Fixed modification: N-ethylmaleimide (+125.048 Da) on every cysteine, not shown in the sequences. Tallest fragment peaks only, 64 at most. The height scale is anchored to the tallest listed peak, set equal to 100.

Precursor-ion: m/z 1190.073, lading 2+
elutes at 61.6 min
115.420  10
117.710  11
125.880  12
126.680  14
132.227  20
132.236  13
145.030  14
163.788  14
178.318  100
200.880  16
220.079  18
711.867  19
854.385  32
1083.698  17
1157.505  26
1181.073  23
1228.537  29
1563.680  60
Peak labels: 854.385 y7, 1157.505 y10, 1228.537 y11, 1563.680 y14, 1181.073 precursor-18^2
Candidates:
#1 LGIVASFQPTHATSDMGYAEQR	60%
Neutral mass: 2378.131 Da

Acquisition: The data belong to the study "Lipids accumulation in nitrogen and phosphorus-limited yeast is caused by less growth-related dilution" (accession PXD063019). The study's record names Yarrowia lipolytica and Rhodotorula toruloides. enzyme=trypsin. These are HCD spectra.